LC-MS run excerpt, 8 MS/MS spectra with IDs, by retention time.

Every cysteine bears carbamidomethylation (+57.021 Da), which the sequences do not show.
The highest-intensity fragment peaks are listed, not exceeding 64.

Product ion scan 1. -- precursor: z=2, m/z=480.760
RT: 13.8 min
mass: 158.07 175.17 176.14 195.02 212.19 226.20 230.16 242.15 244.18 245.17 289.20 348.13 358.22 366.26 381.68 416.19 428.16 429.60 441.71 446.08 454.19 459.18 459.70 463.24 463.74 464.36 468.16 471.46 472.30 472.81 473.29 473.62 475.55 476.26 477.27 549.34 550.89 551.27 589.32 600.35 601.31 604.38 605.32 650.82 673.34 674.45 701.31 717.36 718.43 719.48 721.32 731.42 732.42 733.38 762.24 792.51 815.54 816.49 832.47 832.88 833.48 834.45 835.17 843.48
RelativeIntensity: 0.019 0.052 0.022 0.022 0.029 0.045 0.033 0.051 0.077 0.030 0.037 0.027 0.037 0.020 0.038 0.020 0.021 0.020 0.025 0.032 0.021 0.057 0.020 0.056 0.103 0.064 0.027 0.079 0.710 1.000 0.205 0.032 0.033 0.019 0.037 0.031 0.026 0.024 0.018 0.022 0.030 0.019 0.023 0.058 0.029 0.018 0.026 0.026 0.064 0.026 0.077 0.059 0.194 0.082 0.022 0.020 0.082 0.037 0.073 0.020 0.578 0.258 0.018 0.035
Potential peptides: {"KTMEINPK": "near certain, 99%"}
Backbone bonds with an ion: 6 of 7
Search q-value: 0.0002
Measured neutral mass: 959.505 Da
Order taken from the database: P7-K8
Fragment assignments: y2 +PK (244.18); y3 +N (358.22); y4 +I (471.46); y5 +E (600.35); y6 +M (731.42); y7 +T (832.47); b2 +KT (230.16); b6 (717.36); y2-H2O (226.20); y7-NH3 (815.54); b2-H2O (212.19); y7-NH3 13C (816.49)

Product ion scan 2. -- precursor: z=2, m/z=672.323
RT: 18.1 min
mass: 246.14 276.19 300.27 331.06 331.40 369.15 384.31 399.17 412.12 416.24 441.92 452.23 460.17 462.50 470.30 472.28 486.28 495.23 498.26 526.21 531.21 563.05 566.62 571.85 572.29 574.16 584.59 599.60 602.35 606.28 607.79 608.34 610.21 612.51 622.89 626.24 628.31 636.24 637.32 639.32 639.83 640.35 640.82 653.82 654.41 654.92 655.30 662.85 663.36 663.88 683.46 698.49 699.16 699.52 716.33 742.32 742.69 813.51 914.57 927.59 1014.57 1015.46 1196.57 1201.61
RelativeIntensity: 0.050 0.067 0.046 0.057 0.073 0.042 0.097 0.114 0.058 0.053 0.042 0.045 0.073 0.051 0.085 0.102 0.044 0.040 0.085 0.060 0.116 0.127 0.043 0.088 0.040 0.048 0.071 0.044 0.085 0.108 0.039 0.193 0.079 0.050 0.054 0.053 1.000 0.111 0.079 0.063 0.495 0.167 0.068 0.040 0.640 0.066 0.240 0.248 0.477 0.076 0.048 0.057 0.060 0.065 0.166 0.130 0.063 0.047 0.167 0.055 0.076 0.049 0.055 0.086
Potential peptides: {"AASEATANPPSAEK": "near certain, 99%"}
Backbone bonds with an ion: 5 of 13
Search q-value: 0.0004
Taxon: Prymnesium parvum
Measured neutral mass: 1342.631 Da
Order taken from the database: S3-A5, T6-A7, P9-A12, E13-K14
Fragment assignments: y2 +EK (276.19); y6 (628.31); y7 +N (742.32); y9 +TA (914.57); y12 +SEA (1201.61); b7 (602.35); b8 +N (716.33); y4-H2O (416.24); b5-H2O (412.12); a4 (331.06); b6 or y5 (531.21); precursor-H2O++ (663.36)

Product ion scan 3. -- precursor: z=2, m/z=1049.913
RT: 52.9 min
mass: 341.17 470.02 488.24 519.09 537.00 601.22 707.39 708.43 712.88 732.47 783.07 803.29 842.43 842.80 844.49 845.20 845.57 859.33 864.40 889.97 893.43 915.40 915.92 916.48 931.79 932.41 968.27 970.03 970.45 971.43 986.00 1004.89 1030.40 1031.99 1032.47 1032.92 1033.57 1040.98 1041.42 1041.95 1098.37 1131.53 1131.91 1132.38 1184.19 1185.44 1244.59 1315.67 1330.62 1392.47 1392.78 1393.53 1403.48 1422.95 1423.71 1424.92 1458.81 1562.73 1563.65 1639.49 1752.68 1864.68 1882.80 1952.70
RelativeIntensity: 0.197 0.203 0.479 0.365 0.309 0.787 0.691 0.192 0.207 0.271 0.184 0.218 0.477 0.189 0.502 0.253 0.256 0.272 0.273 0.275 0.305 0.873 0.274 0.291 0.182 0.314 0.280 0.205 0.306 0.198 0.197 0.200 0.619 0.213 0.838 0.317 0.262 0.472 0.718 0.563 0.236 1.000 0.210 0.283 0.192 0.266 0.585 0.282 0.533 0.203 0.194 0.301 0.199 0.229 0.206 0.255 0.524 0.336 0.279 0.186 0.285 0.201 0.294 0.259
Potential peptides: {"CCSECSALTDAHSCIEAK": "near certain, 99%"}
Backbone bonds with an ion: 13 of 17
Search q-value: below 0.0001
Taxon: Prymnesium parvum
Measured neutral mass: 2097.811 Da
Order taken from the database: S3-E4, C5-S6, S13-C14, E16-A17
Fragment assignments: y6 (707.39); y7 +H (844.49); y8 +A (915.40); y9 +D (1030.40); y10 +T (1131.53); y11 +L (1244.59); y12 +A (1315.67); y14 +CS (1562.73); y16++ +SE (889.97); y17++ +C (970.03); b4 (537.00); b8 (968.27); b12 (1392.47); b14 +SC (1639.49); b15 +I (1752.68); b17 +EA (1952.70); b4-H2O (519.09); precursor-H2O++ (1040.98); y6 13C (708.43); y14 13C (1563.65)

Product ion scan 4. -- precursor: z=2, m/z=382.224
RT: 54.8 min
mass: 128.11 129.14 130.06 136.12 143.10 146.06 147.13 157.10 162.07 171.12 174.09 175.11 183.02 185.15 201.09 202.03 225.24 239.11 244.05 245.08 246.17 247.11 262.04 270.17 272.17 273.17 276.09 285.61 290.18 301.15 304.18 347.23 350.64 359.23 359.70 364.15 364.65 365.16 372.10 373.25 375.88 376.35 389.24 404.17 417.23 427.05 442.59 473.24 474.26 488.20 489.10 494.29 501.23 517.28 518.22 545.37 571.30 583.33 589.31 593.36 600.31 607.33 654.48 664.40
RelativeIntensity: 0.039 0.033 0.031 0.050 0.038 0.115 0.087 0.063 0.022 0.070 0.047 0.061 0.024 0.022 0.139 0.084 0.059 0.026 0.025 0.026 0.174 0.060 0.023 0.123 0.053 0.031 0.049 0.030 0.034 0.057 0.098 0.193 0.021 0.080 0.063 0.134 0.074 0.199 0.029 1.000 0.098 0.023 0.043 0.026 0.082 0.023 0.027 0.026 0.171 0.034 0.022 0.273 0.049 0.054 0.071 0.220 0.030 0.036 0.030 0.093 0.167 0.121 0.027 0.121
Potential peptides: {"VGLFATR": "near certain, 99%"}
Backbone bonds with an ion: 6 of 6
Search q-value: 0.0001
Taxon: Prymnesium parvum
Measured neutral mass: 762.433 Da
Order taken from the database: none
Fragment assignments: y1 +R (175.11); y2 +T (276.09); y3 +A (347.23); y4 +F (494.29); y5 +L (607.33); y5++ (304.18); y6 +G (664.40); b3 +VGL (270.17); b4 +F (417.23); b5 +A (488.20); b6-H2O (571.30); precursor-H2O++ (373.25)

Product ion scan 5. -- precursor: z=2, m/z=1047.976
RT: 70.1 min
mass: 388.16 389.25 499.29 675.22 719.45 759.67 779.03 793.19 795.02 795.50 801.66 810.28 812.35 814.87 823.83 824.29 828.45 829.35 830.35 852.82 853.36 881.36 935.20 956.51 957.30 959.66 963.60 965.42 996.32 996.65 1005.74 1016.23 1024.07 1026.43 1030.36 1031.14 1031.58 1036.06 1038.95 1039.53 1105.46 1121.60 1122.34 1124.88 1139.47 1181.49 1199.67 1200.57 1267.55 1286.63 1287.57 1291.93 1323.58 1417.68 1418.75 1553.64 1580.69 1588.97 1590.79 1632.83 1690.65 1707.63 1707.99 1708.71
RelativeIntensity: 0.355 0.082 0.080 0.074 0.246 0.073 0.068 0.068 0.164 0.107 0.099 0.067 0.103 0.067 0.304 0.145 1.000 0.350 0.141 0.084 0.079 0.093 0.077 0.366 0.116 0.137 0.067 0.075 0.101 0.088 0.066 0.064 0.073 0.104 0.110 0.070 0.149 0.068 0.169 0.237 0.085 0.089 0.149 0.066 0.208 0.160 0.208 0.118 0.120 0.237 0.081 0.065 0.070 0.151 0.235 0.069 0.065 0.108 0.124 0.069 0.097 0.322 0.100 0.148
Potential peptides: {"VSFDNDMSGWKPSQQPGSK": "very likely, 90%"}
Backbone bonds with an ion: 8 of 18
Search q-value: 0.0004
Taxon: Prymnesium parvum
Measured neutral mass: 2093.937 Da
Order taken from the database: V1-F3, N5-D6, G9-W10, P12-Q15, P16-K19
Fragment assignments: y4 (388.16); y8 (828.45); y9 +K (956.51); y11 +GW (1199.67); y12 +S (1286.63); y13 +M (1417.68); y15++ +ND (823.83); y16++ +D (881.36); b10 (1139.47); b11 +K (1267.55); b15 (1707.63); y5-NH3 (499.29); y8-H2O (810.28); y15-H2O++ (814.87); b10-NH3 (1122.34); b15-NH3 (1690.65); precursor-H2O++ (1038.95); y4 13C (389.25); y8 13C (829.35); y11 13C (1200.57); y12 13C (1287.57)

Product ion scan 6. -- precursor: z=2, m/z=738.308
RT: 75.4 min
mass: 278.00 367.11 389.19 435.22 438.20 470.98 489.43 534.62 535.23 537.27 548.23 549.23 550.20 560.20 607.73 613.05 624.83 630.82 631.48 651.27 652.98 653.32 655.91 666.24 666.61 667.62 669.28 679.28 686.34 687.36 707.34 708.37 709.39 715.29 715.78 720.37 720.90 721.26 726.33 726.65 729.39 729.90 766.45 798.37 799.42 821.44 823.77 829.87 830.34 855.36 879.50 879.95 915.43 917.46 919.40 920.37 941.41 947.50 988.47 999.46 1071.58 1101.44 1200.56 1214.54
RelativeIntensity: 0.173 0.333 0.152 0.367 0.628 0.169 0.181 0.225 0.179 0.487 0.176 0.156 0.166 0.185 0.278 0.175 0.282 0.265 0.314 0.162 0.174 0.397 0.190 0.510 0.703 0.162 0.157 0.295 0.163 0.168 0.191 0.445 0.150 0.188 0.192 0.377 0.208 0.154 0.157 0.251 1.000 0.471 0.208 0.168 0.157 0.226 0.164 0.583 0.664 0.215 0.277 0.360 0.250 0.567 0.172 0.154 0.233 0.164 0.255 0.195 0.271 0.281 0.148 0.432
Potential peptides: {"SSTEDTFCIMER": "very likely, 90%"}
Backbone bonds with an ion: 7 of 11
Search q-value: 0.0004
Taxon: Prymnesium parvum
Measured neutral mass: 1474.601 Da
Order taken from the database: D5-T6, M10-R12
Fragment assignments: y3 +MER (435.22); y4 +I (548.23); y5 +C (708.37); y6 +F (855.36); y8 +DT (1071.58); y9 +E (1200.56); y10++ +T (651.27); precursor-H2O++ (729.39); y5 13C (709.39)

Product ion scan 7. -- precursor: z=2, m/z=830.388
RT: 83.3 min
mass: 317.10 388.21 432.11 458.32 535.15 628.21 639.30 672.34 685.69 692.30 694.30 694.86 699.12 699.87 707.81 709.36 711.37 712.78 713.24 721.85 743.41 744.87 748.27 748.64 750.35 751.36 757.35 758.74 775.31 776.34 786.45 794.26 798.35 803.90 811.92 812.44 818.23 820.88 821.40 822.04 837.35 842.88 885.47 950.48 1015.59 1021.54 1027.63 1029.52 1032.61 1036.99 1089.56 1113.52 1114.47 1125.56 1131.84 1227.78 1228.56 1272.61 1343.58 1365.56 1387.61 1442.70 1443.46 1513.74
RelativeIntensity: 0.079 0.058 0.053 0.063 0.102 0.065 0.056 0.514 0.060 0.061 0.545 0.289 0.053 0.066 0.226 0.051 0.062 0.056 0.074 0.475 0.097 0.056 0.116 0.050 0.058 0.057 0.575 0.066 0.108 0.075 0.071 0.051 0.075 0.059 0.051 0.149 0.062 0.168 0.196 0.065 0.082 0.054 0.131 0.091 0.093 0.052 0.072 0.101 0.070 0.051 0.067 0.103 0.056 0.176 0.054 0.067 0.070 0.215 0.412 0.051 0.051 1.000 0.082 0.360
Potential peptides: {"FM(+15.99)YLGM(+15.99)PLADGDVAK": "very likely, 90%", "SNLCAVHVDEFAVAQ": "long shot, 5%"}
More than one peptide fits the precursor and some of the fragments.
Backbone bonds with an ion: 9 of 14
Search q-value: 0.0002
Taxon: Prymnesium parvum
Measured neutral mass: 1658.761 Da
Order taken from the database: F1-M2, P7-G11
Fragment assignments for the first candidate: y3 +VAK (317.10); y9 (885.47); y10 +M(+15.99) (1032.61); y11 +G (1089.56); y13 +YL (1365.56); b3 +FM(+15.99)Y (458.32); b5 +LG (628.21); b6 +M(+15.99) (775.31); b11 (1228.56); b12 +D (1343.58); b13 +V (1442.70); b14 +A (1513.74); b6-H2O or y14++ (757.35); precursor-H2O++ (821.40)

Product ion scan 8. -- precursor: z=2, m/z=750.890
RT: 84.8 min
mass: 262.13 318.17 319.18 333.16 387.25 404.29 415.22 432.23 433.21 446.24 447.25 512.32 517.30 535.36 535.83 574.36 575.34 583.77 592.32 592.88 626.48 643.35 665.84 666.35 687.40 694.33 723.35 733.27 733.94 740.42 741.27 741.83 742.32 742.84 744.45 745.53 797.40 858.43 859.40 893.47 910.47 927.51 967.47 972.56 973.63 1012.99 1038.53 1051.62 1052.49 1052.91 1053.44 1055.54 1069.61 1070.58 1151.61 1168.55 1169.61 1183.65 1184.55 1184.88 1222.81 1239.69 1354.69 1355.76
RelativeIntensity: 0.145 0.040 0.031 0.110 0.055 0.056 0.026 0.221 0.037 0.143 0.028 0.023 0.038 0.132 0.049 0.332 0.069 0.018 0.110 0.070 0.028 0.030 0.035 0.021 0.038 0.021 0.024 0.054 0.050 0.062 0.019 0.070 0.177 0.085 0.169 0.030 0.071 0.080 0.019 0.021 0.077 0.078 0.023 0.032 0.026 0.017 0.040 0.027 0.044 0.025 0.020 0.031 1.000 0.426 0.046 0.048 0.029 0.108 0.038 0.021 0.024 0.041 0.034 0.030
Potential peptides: {"LGFNPNNGIGALADK": "near certain, 99%"}
Backbone bonds with an ion: 14 of 14
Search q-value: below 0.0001
Taxon: Prymnesium parvum
Measured neutral mass: 1499.765 Da
Order taken from the database: none
Fragment assignments: y2 +DK (262.13); y3 +A (333.16); y4 +L (446.24); y5 +A (517.30); y6 +G (574.36); y7 +I (687.40); y8 +G (744.45); y9 +N (858.43); y10 +N (972.56); y11 +P (1069.61); y11++ (535.36); y12 +N (1183.65); y12++ (592.32); y13++ +F (665.84); y14++ +G (694.33); b3 +LGF (318.17); b4 +N (432.23); b6 +PN (643.35); b9 +NGI (927.51); b11 +GA (1055.54); b12 +L (1168.55); b13 +A (1239.69); b14 +D (1354.69); y11-H2O (1051.62); y11-NH3 (1052.49); b4-NH3 (415.22); b5-NH3 (512.32); b7-NH3 (740.42); b8-NH3 (797.40); b9-NH3 (910.47); b10-NH3 (967.47); b11-NH3 (1038.53); b12-NH3 (1151.61); a4 (404.29); precursor-NH3++ (742.84); b4 13C (433.21); y4 13C (447.25); y6 13C (575.34); b7-NH3 13C (741.27); y8 13C (745.53); y9 13C (859.40); y11 13C (1070.58); b12 13C (1169.61); y12 13C (1184.55); b14 13C (1355.76)

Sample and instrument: Organism(s): Prymnesium parvum. The peptides come from proteins digested with trypsin. Instrument: Orbitrap Fusion, CID. Low-resolution MS/MS; allow 0.5 m/z on fragment masses.